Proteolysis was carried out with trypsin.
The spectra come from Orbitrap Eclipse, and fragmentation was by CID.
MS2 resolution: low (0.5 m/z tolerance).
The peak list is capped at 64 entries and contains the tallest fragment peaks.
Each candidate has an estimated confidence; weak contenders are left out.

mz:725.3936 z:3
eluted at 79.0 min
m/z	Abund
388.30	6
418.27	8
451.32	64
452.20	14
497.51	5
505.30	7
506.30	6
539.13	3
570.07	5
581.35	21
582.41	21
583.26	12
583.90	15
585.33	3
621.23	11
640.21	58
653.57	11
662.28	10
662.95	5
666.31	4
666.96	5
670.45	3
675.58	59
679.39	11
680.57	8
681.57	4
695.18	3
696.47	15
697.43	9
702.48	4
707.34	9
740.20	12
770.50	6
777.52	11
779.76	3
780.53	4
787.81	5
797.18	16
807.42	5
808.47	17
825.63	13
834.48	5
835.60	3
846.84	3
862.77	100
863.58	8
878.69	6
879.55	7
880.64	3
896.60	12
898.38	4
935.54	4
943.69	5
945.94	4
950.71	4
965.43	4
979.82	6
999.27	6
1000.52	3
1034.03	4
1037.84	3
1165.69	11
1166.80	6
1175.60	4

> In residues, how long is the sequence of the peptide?
Number of residues: 14.

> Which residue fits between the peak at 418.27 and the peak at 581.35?
A gap of 163.08 fits tyrosine (Y), residue mass 163.06.

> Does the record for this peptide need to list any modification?
Yes, as follows: a TMTpro tag on the N-terminus and a TMTpro tag on K14.

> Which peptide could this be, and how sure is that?
- [+304.2071]-LYPGVSDELAENMK[+304.2071] (prob. 0.99)

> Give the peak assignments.
451.32 y1, 582.41 y2, 696.47 y3, 825.63 y4, 896.60 y5, 570.07 y7++, 418.27 b1, 581.35 b2, 834.48 b5, 1165.69 b8, 640.21 b9++, 675.58 b10++, 797.18 b12++, 862.77 b13++, 679.39 y3-NH3, 808.47 y4-NH3, 740.20 b11++ or y11-H2O++, 452.20 y1 iso1, 835.60 b5 iso1, 1166.80 b8 iso1